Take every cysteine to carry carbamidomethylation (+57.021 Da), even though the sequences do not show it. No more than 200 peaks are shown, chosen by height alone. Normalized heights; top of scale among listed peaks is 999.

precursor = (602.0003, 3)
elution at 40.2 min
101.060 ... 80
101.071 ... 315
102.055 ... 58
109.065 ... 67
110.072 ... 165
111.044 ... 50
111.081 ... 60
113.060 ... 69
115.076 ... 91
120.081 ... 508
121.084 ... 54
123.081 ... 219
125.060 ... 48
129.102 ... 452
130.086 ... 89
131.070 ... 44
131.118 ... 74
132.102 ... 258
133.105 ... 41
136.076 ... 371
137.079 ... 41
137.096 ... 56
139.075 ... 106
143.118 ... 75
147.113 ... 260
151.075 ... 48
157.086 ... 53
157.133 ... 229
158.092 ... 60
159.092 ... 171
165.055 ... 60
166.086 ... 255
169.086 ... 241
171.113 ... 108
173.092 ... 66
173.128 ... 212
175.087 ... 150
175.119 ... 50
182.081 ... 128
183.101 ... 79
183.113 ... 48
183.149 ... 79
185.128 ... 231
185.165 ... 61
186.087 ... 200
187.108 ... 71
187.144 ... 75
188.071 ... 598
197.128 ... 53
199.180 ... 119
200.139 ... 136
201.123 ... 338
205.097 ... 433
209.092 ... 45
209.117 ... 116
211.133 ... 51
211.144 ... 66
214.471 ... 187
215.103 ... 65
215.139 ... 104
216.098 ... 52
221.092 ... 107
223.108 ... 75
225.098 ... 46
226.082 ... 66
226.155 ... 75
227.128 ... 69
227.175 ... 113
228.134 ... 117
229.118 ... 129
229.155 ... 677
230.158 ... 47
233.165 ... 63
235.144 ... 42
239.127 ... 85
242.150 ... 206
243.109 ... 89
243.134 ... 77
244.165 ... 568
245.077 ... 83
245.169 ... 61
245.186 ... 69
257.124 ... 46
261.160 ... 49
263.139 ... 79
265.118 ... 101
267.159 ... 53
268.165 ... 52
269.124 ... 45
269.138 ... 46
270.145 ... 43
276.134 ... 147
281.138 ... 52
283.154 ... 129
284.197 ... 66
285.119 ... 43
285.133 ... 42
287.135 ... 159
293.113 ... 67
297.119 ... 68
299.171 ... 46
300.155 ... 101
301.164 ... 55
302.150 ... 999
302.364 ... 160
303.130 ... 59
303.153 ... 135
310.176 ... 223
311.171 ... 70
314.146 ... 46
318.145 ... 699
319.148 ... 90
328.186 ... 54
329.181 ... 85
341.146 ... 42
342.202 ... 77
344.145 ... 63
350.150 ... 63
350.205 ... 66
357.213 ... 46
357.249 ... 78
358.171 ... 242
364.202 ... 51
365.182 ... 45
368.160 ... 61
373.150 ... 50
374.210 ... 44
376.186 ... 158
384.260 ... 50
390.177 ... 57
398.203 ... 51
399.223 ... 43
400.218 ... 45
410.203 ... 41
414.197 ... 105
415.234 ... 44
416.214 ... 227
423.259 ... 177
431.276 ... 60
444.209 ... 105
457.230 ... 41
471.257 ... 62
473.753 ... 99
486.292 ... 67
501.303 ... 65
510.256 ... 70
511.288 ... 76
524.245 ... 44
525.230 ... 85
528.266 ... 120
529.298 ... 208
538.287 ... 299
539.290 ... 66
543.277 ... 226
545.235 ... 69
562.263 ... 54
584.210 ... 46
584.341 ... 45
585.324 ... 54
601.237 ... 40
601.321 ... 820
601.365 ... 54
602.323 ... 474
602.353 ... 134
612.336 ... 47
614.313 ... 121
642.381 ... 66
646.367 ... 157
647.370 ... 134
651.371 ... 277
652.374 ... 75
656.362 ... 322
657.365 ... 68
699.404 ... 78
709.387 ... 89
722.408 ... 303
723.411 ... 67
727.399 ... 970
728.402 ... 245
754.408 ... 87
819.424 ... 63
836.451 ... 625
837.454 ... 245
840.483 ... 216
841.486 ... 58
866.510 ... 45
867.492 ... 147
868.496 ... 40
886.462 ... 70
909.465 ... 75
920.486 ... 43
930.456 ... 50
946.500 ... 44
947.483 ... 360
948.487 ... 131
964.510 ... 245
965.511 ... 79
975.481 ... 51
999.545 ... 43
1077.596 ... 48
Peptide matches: {"AKQ[+0.9840]DVLAIQNALDLYK": "95%"}
Mass error: +0.7 ppm
Order not shown by the fragments: A1-K2
Matched peaks:
101.071  imm. Q
129.102  y1-H2O
130.086  y1-NH3
136.076  imm. Y
137.079  imm. Y isotope
147.113  y1
183.113  b2-NH3
200.139  b2
263.139  b5-H2O^2
284.197  internal-VLA
299.171  internal-NAL
300.155  internal-ALD
310.176  y2
311.171  b3-H2O
314.146  internal-QNA
328.186  internal-DVL
329.181  b3
342.202  internal-LDL
344.145  internal-Q[+0.9840]DV
364.202  b7^2
399.223  internal-DVLA
414.197  internal-NALD
416.214  a4
423.259  y3
444.209  b4
457.230  internal-Q[+0.9840]DVL
473.753  y8-H2O^2
538.287  y4
539.290  y4 isotope
543.277  b5
651.371  y5
652.374  y5 isotope
656.362  b6
657.365  b6 isotope
699.404  a7
709.387  b7-H2O
722.408  y6
723.411  y6 isotope
727.399  b7
728.402  b7 isotope
819.424  y7-NH3
836.451  y7
837.454  y7 isotope
840.483  b8
841.486  b8 isotope
946.500  y8-H2O
947.483  y8-NH3
948.487  y8-NH3 isotope
964.510  y8
965.511  y8 isotope
1077.596  y9

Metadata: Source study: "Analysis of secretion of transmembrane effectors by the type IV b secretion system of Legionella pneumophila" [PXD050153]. The sample was sourced from Legionella pneumophila. Sucrose gradient membrane fractionation into 12 fractions, optional 8 M urea extraction, SDS-PAGE, in-gel trypsin/chymotrypsin digestion; Easy-nLC 1200 reversed phase 57 or 87 min gradient, Q Exactive HF data-dependent HCD. The protein sample was treated with trypsin for digestion. Fragmentation used: HCD.